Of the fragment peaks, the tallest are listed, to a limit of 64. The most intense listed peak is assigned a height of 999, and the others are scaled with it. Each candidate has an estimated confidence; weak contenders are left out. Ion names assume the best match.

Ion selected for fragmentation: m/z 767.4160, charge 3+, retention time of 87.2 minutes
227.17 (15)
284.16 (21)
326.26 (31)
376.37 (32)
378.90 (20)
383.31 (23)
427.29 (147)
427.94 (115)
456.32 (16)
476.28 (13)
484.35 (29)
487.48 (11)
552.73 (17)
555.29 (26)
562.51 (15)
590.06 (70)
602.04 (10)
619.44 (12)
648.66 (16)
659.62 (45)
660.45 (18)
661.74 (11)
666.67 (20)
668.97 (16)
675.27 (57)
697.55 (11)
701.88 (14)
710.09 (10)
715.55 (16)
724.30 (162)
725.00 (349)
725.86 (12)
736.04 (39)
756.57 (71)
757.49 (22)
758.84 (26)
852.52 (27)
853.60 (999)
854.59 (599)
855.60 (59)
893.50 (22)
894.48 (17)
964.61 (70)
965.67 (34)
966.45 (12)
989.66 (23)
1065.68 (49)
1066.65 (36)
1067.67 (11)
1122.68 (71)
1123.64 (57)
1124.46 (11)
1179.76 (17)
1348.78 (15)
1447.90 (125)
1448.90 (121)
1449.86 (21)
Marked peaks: 376.37 = y_1 +K[TMT6plex]; 659.62 = y_3 +PW; 756.57 = y_4 +P; 378.90 = y_4^2; 853.60 = y_5 +P; 427.29 = y_5^2; 590.06 = y_8^2 +PEV; 893.50 = b_6; 964.61 = b_7 +A; 1065.68 = b_8 +T; 1122.68 = b_9 +G; 1348.78 = b_11 +PE; 1447.90 = b_12 +V; 724.30 = b_12^2; 660.45 = y_3 M+1; 757.49 = y_4 M+1; 854.59 = y_5 M+1; 965.67 = b_7 M+1; 1066.65 = b_8 M+1; 1123.64 = b_9 M+1; 1448.90 = b_12 M+1
ID: [TMT6plex]-TQTTTMATGPEVPPPWK[TMT6plex] 0.99
Mods: a TMT 6/10/11-plex tag on the N-terminus and a TMT 6/10/11-plex tag on K17 | Monoisotopic mass: 2299.2288 Da | Precursor mass error: -1.1 ppm | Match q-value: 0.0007 | Protein match: Titin (Ttn, A2ASS6) | Position in protein: 329-345 | Taxon: Mus musculus | Measured neutral mass: 2299.226 Da

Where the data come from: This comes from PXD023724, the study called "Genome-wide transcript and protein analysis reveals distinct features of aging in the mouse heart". The sample originates from Mus musculus. Experimental condition: strain: Diversity Outbred; material: heart; mixed in run: 10 mice of ages 6, 12 and 18 months, both sexes. The sample was digested using trypsin. Instrument: Orbitrap Fusion (fragmentation by CID). Fragment m/z values are accurate only to about 0.5.